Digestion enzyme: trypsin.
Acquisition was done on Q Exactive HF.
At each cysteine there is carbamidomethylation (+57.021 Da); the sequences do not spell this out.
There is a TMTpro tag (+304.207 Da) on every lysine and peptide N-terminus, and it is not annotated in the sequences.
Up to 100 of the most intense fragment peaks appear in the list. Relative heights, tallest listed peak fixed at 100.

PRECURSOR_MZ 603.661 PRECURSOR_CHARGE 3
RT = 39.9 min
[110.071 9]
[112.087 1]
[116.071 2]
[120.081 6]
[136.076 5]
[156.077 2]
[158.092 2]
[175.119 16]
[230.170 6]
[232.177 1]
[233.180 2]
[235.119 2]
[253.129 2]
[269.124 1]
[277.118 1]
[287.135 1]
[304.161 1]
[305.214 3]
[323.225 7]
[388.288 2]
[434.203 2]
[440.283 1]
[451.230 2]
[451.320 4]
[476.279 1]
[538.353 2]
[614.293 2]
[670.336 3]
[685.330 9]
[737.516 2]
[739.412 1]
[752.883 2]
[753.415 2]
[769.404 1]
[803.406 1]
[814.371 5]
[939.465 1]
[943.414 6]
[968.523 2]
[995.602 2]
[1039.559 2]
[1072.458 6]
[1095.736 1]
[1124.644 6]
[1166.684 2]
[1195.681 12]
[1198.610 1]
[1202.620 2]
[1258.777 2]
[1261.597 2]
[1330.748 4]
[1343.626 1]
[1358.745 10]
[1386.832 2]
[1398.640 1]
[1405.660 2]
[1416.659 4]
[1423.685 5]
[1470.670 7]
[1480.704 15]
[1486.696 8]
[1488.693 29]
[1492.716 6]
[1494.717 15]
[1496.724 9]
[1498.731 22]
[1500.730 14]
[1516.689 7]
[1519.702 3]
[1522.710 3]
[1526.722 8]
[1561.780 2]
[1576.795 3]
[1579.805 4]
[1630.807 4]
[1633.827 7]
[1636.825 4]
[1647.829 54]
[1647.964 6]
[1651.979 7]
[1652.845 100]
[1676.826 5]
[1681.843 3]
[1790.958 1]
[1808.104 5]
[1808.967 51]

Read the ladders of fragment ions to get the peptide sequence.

For precursor m/z 603.661 and charge 3+: neutral mass 1807.961 Da.

y fragments, read from the C-terminus, starting with one water and one proton (19.018):
y1 175.119: +156.101 = R
y2 304.161: +129.042 = E
y3 451.230: +147.069 = F
y4 614.293: +163.063 = Y
y5 685.330: +71.037 = A
y6 814.371: +129.041 = E
y7 943.414: +129.043 = E
y8 1072.458: +129.044 = E
From the final y ion to the full peptide (MH+): 736.51 = K(+304.21) with the terminal +304.21

Beginning at a proton (1.007), read the b ions from the N-terminus:
b1 737.516: +736.509 = K(+304.21) with the terminal +304.21
b3 995.602: +258.086 = tentatively E + E
b4 1124.644: +129.042 = E
b5 1195.681: +71.037 = A
b6 1358.745: +163.064 = Y
Interval from the last b ion to the full peptide (MH+ less H2O): 432.21 = an unread stretch

For the matched peptide, KEEEAYFER, the calculated mass is 1807.960 Da.

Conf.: 0.99
Peak assignments: y1+ (175.119), y2+ (304.161), y3+ (451.230), y4+ (614.293), y5+ (685.330), y6+ (814.371), y7+ (943.414), y8+ (1072.458), b1+ (737.516), b3+ (995.602), b4+ (1124.644), b5+ (1195.681), b6+ (1358.745), b7++ (753.415), y1-NH3+ (158.092), y2-NH3+ (287.135), y3-NH3+ (434.203), a6+ (1330.748), p+ (1808.967), imm R-NH3 (112.087), imm F (120.081), imm Y (136.076), whole tag (305.214)